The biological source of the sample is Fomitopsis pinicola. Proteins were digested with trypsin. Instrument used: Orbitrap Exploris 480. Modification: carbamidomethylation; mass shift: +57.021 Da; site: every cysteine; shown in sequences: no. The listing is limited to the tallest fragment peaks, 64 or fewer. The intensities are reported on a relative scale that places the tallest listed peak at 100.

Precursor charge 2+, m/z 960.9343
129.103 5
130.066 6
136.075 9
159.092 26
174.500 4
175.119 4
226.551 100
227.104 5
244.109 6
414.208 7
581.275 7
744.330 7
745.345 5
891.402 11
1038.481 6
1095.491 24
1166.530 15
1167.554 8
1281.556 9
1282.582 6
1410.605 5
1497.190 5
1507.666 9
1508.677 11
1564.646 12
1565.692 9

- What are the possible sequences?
  LGWGPEDAGFFYSSMTR
ID confidence: 99%

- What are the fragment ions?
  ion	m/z
y1	175.119
y5	581.275
y6	744.330
y7	891.402
y8	1038.481
y9	1095.491
y10	1166.530
y11	1281.556
y12	1410.605
y13	1507.666
y14	1564.646
b4	414.208
PE internal	227.104
GW internal	244.109
imm Y	136.075
imm W	159.092
y13 13C	1508.677

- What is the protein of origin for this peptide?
  FAD/NAD-binding domain-containing protein (FOMPIDRAFT_161661, S8FBB3, Fomitopsis schrenkii), residues 477 to 493.